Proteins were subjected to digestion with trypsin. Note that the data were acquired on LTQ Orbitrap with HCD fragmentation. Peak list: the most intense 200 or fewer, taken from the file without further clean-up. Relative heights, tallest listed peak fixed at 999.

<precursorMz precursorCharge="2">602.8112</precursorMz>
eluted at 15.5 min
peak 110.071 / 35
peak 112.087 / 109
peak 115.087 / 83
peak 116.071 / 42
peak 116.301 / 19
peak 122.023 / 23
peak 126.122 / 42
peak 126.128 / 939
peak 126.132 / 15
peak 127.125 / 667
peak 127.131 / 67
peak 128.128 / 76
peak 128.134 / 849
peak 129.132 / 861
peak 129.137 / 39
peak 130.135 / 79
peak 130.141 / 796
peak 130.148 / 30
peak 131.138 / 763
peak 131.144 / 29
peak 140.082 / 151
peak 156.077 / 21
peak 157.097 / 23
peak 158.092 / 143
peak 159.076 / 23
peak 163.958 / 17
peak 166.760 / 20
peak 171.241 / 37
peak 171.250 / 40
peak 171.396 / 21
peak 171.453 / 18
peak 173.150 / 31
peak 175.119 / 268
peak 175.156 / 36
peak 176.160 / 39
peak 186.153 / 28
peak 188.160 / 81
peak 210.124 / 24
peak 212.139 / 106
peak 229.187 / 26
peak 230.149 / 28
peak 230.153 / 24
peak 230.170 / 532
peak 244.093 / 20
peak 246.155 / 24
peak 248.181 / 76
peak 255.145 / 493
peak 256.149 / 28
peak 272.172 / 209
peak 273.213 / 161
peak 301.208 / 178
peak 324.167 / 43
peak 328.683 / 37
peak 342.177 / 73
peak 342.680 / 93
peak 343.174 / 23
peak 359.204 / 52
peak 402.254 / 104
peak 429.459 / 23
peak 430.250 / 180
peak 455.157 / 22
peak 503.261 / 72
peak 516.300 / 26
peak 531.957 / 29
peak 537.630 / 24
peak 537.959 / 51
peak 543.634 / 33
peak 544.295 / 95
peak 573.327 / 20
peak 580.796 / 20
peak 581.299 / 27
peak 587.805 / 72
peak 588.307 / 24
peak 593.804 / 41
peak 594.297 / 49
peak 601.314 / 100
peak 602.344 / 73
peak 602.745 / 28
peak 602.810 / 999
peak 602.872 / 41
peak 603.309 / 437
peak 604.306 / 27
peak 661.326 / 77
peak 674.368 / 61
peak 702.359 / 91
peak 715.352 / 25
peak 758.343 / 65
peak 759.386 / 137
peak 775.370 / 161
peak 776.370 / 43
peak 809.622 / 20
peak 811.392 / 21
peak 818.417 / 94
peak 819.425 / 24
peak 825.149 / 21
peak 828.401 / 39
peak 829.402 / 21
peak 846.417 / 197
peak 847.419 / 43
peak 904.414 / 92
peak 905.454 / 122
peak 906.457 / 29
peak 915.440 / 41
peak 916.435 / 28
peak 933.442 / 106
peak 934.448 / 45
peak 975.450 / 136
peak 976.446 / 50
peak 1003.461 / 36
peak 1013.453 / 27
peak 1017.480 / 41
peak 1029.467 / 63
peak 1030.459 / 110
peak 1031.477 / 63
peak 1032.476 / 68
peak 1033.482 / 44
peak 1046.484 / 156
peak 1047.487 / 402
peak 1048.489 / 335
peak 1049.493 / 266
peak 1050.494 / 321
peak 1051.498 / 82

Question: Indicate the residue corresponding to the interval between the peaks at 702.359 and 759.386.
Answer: The gap is 57.027, which matches glycine (G), residue mass 57.021.

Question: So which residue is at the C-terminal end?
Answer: Residue: arginine (R).

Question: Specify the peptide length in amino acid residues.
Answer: 10 residues.

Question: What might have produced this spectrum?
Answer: [TMT6plex]-AENGTGSSPR
Probability: 0.99
Close rivals: none

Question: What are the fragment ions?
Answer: 112.087 -> imm. R-17, 126.122 -> reporter ion, 126.128 -> reporter ion, 126.132 -> reporter ion, 127.125 -> reporter ion, 127.131 -> reporter ion, 128.128 -> reporter ion, 128.134 -> reporter ion, 129.132 -> reporter ion, 129.137 -> reporter ion, 130.135 -> reporter ion, 130.141 -> reporter ion, 130.148 -> reporter ion, 131.138 -> reporter ion, 131.144 -> reporter ion, 158.092 -> y_1-17, 159.076 -> int(GT), 175.119 -> y_1, 230.170 -> whole tag, 244.093 -> int(EN), 255.145 -> y_2-17, 256.149 -> y_2-17+i, 272.172 -> y_2, 273.213 -> a_1, 301.208 -> b_1, 342.177 -> y_3-17, 359.204 -> y_3, 402.254 -> a_2, 430.250 -> b_2, 503.261 -> y_5, 516.300 -> a_3, 544.295 -> b_3, 593.804 -> precursor-18^2, 594.297 -> precursor-17^2, 602.810 -> precursor^2, 603.309 -> precursor^2+i, 661.326 -> y_7, 674.368 -> a_5, 702.359 -> b_5, 758.343 -> y_8-17, 759.386 -> b_6, 775.370 -> y_8, 776.370 -> y_8+i, 818.417 -> a_7, 819.425 -> a_7+i, 828.401 -> b_7-18, 829.402 -> b_7-18+i, 846.417 -> b_7, 847.419 -> b_7+i, 904.414 -> y_9, 905.454 -> a_8, 906.457 -> a_8+i, 915.440 -> b_8-18, 933.442 -> b_8, 934.448 -> b_8+i

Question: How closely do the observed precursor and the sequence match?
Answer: Referenced to the computed m/z of 602.8096, the error is +2.6 ppm.